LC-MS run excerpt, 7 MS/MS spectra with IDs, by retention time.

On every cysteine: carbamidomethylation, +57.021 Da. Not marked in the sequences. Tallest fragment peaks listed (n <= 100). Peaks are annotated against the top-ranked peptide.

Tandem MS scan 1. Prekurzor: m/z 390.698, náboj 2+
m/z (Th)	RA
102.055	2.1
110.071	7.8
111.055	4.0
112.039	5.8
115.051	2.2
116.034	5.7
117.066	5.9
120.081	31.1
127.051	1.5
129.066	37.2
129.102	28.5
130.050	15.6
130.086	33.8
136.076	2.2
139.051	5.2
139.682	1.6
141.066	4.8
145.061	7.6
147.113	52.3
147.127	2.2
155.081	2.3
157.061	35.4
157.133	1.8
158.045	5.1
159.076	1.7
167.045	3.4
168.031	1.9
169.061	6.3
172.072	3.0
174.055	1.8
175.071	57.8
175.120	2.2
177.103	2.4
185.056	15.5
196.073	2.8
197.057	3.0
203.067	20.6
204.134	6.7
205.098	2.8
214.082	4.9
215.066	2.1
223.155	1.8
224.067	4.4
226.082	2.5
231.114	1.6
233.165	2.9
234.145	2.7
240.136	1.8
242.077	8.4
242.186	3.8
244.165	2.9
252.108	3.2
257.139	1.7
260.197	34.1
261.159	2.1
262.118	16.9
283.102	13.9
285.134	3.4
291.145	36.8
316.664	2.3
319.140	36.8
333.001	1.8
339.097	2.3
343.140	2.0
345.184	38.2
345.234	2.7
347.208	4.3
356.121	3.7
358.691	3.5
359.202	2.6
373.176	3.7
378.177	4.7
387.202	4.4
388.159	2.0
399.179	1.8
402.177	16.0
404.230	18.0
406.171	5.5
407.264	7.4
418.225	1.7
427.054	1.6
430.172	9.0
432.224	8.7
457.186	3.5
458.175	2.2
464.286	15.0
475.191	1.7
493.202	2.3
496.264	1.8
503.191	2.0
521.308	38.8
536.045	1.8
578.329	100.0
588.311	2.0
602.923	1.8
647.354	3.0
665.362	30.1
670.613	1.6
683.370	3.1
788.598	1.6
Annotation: 147.11 y1 +K | 260.20 y2 +I | 407.26 y3 +F | 464.29 y4 +G | 521.31 y5 +G | 261.16 y5++ | 578.33 y6 +G | 665.36 y7 +S | 203.07 b2 +DS | 129.10 y1-H2O | 130.09 y1-NH3 | 242.19 y2-H2O | 647.35 y7-H2O | 185.06 b2-H2O | 242.08 b3-H2O | 356.12 b5-H2O | 503.19 b6-H2O | 175.07 a2 | 115.05 int(GG) | 117.07 int(SG-CO) | 127.05 int(SG-H2O) | 145.06 int(SG) | 172.07 int(GGG) | 177.10 int(GF-CO) | 205.10 int(GF) | 262.12 int(GGF) | 319.14 int(GGGF) | 120.08 imm(F)
Interpretation: DSGGGFIK
Estimated probability: 0.99
Stretches of unproven order: none

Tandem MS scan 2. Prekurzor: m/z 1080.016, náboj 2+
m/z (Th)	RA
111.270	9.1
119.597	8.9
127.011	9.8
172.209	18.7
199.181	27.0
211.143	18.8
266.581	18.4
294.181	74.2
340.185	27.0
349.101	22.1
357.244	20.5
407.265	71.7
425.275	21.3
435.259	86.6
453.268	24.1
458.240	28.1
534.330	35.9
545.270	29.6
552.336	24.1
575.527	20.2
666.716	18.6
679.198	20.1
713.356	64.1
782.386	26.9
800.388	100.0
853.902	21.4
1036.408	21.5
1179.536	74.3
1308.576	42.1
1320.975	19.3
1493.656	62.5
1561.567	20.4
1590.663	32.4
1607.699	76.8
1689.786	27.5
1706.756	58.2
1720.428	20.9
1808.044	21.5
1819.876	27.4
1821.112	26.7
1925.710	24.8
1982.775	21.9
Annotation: 458.24 y4 | 545.27 y5 +S | 713.36 y7 +PA | 800.39 y8 +S | 1179.54 y11 +TYD | 1308.58 y12 +E | 1493.66 y14 +GQ | 1607.70 y15 +N | 1706.76 y16 +V | 1819.88 y17 +I | 340.19 b3 +EPI | 453.27 b4 +I | 552.34 b5 +V | 782.39 y8-H2O | 1590.66 y15-NH3 | 435.26 b4-H2O | 534.33 b5-H2O | 425.28 a4 | 211.14 int(PI)
Interpretation: EPIIVNGQETYDSPASHSSK
Estimated probability: 0.99
Stretches of unproven order: E1-I3, G7-Q8, T10-D12, P14-A15, H17-K20

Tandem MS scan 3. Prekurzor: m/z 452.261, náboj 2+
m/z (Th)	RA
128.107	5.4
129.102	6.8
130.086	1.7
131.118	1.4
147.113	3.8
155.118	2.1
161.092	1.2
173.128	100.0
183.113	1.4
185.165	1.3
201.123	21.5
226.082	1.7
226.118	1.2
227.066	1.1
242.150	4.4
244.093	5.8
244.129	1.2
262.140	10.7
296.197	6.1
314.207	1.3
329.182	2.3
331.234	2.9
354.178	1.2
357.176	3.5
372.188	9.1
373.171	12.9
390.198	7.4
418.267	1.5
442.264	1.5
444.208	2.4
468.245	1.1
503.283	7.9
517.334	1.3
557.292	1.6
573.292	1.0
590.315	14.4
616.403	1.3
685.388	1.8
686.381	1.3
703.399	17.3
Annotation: 147.11 y1 +K | 262.14 y2 +D | 390.20 y3 +Q | 503.28 y4 +L | 590.32 y5 +S | 703.40 y6 +L | 201.12 b2 +TV | 314.21 b3 +L | 129.10 y1-H2O | 130.09 y1-NH3 | 244.13 y2-H2O | 372.19 y3-H2O | 373.17 y3-NH3 | 573.29 y5-NH3 | 685.39 y6-H2O | 183.11 b2-H2O | 296.20 b3-H2O | 173.13 a2 | 242.15 int(LQ) | 244.09 int(QD) | 329.18 int(SLQ) | 357.18 int(LQD) | 442.26 int(LSLQ) | 444.21 int(SLQD)
Interpretation: TVLSLQDK
Estimated probability: 0.99
Stretches of unproven order: T1-V2

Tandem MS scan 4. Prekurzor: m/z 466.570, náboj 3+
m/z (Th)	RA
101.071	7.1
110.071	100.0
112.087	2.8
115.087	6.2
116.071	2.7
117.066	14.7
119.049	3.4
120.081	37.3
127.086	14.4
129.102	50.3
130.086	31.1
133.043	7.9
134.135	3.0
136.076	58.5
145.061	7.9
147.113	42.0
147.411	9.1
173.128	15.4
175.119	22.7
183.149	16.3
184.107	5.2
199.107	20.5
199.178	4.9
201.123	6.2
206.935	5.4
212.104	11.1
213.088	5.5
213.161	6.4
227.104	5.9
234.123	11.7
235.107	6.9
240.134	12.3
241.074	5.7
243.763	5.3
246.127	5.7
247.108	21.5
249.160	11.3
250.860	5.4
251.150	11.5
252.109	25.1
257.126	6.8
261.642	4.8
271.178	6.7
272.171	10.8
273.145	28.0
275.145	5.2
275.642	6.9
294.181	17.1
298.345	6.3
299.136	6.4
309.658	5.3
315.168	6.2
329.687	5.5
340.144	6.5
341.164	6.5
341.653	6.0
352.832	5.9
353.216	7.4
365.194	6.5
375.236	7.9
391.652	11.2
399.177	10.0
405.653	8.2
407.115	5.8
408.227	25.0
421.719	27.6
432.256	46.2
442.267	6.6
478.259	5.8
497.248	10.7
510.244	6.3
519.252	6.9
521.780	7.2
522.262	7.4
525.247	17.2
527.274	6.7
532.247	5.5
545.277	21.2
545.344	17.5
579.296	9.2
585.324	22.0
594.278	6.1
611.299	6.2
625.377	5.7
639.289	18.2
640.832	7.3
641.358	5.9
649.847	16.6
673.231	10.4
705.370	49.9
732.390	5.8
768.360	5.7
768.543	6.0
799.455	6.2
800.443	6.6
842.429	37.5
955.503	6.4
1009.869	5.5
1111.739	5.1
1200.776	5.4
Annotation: 175.12 y1 +R | 375.24 y3 +SL | 432.26 y4 +G | 545.34 y5 +L | 705.37 y6 +C | 842.43 y7 +H | 421.72 y7++ | 955.50 y8 +L | 478.26 y8++ | 521.78 y9++ +S | 145.06 b2 +SG | 271.18 y2-NH3 | 117.07 a2 | 299.14 int(PNS) | 315.17 int(NSL) | 110.07 imm(H) | 112.09 imm(R-NH3) | 133.04 imm(C(cam))
Interpretation: SGPNSLHCLGSLR
Estimated probability: 0.99
Stretches of unproven order: S1-G2, P3-N4, S11-L12

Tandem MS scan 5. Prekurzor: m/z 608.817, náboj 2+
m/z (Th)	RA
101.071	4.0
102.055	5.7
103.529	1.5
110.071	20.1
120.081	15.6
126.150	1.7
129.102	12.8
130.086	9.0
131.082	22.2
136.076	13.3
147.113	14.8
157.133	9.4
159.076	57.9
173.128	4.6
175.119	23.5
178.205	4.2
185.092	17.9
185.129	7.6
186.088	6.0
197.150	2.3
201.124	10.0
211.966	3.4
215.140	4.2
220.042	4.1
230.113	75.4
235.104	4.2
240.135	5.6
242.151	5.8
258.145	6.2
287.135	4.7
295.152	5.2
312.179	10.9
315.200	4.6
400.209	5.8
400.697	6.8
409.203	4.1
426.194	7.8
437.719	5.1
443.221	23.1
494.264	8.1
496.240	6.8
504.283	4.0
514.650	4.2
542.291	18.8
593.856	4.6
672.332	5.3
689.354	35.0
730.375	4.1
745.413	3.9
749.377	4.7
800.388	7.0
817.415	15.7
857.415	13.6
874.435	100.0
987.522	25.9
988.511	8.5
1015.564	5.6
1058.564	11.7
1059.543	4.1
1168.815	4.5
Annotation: 175.12 y1 +R | 312.18 y2 +H | 443.22 y3 +M | 542.29 y4 +V | 689.35 y5 +F | 817.42 y6 +Q | 874.44 y7 +G | 437.72 y7++ | 987.52 y8 +L | 494.26 y8++ | 1058.56 y9 +A | 159.08 b2 +SA | 230.11 b3 +A | 295.15 y2-NH3 | 426.19 y3-NH3 | 672.33 y5-NH3 | 800.39 y6-NH3 | 400.70 y6-NH3++ | 857.42 y7-NH3 | 131.08 a2 | 157.13 int(AL-CO) | 185.13 int(AL) | 186.09 int(GQ) | 242.15 int(ALG) | 101.07 imm(Q) | 110.07 imm(H) | 120.08 imm(F)
Interpretation: SAALGQFVMHR
Estimated probability: 0.99
Stretches of unproven order: S1-A2

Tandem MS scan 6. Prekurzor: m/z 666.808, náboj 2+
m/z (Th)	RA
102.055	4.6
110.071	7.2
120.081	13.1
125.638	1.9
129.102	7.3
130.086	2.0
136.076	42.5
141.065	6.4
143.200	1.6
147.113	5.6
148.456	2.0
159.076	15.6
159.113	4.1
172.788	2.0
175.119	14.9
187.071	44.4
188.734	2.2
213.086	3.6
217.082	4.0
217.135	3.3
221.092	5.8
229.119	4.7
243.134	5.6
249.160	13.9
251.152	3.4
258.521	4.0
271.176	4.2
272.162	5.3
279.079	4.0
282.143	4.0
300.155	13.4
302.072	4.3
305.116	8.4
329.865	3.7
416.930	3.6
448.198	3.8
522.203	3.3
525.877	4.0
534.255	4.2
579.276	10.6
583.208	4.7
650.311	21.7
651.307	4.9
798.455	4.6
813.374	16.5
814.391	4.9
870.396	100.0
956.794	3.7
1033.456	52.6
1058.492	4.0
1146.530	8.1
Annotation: 175.12 y1 +R | 579.28 y4 +CMI | 650.31 y5 +A | 813.37 y6 +Y | 870.40 y7 +G | 1033.46 y8 +Y | 187.07 b2 +GE | 300.16 b3 +L | 271.18 y2-NH3 | 282.14 b3-H2O | 159.08 a2 | 272.16 a3 | 221.09 int(YG) | 243.13 int(EL) | 102.06 imm(E) | 136.08 imm(Y)
Interpretation: GELYGYACMIR
Estimated probability: 0.99
Stretches of unproven order: G1-E2, C8-I10

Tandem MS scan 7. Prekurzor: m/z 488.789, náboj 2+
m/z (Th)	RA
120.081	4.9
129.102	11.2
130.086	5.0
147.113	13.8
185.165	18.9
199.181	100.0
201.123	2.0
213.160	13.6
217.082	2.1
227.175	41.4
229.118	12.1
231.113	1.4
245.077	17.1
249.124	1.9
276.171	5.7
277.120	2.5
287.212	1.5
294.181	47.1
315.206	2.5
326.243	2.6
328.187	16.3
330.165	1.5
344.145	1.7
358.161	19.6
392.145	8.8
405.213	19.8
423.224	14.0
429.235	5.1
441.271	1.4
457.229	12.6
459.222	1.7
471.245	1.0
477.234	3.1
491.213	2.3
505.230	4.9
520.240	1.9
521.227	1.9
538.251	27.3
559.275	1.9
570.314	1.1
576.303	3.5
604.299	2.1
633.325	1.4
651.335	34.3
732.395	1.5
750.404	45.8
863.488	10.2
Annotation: 147.11 y1 +K | 294.18 y2 +F | 423.22 y3 +E | 538.25 y4 +D | 651.34 y5 +L | 750.40 y6 +V | 863.49 y7 +L | 227.18 b2 +LL | 326.24 b3 +V | 129.10 y1-H2O | 130.09 y1-NH3 | 276.17 y2-H2O | 405.21 y3-H2O | 520.24 y4-H2O | 521.23 y4-NH3 | 633.33 y5-H2O | 732.40 y6-H2O | 199.18 a2 | 185.17 int(LV-CO) | 201.12 int(LD-CO) | 213.16 int(LV) | 217.08 int(DE-CO) | 229.12 int(LD) | 245.08 int(DE) | 249.12 int(EF-CO) | 277.12 int(EF) | 328.19 int(VLD) | 358.16 int(LDE) | 392.15 int(DEF) | 441.27 int(LVLD) | 457.23 int(VLDE) | 505.23 int(LDEF) | 120.08 imm(F)
Interpretation: LLVLDEFK
Estimated probability: 0.99
Stretches of unproven order: none

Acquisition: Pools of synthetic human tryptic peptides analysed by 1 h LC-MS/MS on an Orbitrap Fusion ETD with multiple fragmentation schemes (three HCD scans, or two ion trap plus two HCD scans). The sample: run type: standard. These are HCD spectra. Sample: chemically synthesised peptides.